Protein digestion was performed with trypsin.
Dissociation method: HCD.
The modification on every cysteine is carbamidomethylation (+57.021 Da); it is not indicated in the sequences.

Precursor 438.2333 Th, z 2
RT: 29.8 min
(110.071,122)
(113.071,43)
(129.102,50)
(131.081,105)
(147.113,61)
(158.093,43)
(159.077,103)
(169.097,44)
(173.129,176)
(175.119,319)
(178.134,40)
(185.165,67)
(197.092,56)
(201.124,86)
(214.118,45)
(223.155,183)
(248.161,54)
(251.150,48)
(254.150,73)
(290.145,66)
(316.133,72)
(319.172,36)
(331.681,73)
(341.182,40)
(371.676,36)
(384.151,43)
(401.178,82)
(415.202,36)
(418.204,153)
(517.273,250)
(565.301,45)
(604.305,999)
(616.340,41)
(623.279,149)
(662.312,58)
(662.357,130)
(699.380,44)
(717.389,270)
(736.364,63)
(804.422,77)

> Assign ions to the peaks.
175.119  y1 +R
290.145  y2 +D
418.204  y3 +Q
517.273  y4 +V
604.305  y5 +S
717.389  y6 +L
804.422  y7 +S
159.077  b2 +AS
158.093  y1-NH3
401.178  y3-NH3
699.380  y6-H2O
254.150  b3-H2O
341.182  b4-H2O
131.081  a2
173.129  int(SL-CO)
201.124  int(SL)

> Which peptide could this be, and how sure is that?
ASLSVQDR
How sure: secure, 99%

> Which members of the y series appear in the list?
y1, y2, y3, y4, y5, y6 and y7.